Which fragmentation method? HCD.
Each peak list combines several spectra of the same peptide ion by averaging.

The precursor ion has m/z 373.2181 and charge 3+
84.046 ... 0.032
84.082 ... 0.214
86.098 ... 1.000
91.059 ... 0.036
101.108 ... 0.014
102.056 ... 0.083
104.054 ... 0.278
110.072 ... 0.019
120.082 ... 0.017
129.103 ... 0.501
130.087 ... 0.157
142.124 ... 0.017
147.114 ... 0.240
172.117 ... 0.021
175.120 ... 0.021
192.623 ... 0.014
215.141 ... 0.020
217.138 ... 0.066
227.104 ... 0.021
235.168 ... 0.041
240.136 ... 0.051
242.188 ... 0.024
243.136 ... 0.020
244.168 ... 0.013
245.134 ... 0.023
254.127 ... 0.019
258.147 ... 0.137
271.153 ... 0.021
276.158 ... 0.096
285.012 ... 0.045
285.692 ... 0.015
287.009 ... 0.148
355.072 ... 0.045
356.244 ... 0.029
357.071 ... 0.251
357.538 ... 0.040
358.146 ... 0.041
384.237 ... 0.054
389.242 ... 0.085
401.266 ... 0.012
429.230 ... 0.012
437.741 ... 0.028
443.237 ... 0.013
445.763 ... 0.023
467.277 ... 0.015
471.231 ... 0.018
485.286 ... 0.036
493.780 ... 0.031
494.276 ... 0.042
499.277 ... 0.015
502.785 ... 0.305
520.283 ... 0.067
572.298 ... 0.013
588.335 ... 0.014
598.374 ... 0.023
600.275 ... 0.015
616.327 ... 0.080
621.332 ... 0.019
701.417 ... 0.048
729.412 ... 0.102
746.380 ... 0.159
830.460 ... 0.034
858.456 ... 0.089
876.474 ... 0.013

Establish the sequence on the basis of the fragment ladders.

The neutral mass is 1116.632 Da for the 3+ precursor at m/z 373.2181.

From the C-terminus, the y series, with water plus one proton (19.018) as its origin:
y1 147.114: +128.096 = K
y2 276.158: +129.044 = E
y3 389.242: +113.084 = L/I
y4 520.283: +131.041 = M
y5 621.332: +101.049 = T
From the last y ion to the whole peptide (MH+): 496.31 = residues left unassigned

b series | from N-terminus | start H+ (1.007):
b? 384.237: +383.230 = residues left unassigned
b? 598.374: +214.137 = a gap, perhaps L/I + T
b? 729.412: +131.038 = M
The whole peptide (MH+ - H2O) lies 370.22 above the last b ion, matching residues left unassigned

b 384.237 plus y 621.332 differs from the neutral mass plus two protons by 113.08 = L/I

Together the steps give [383.230 Da]LTMLEK, with each open stretch written as its mass. Read L as L or I.

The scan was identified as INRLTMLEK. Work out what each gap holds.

The gap of 383.230 is INR, calculated 383.228.
The peptide's calculated mass is 1116.633 Da.

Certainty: high, 99%
Peak annotations: 84.05 is immonium E-H2O, 84.08 is immonium K-NH3, 86.10 is immonium L/I, 101.11 is immonium K, 102.06 is immonium E, 104.05 is immonium M, 129.10 is y1-H2O, 130.09 is y1-NH3, 147.11 is y1, 192.62 is b3++, 215.14 is int. LT, 217.14 is int. ML-CO, 243.14 is int. LE, 245.13 is int. ML, 258.15 is y2-H2O, 271.15 is int. NR, 276.16 is y2, 356.24 is a3, 384.24 is b3, 389.24 is y3, 445.76 is y7++, 485.29 is int. NRLT, 493.78 is y8-H2O++, 494.28 is y8-NH3++, 502.79 is y8++, 520.28 is y4, 598.37 is b5, 621.33 is y5, 701.42 is a6, 729.41 is b6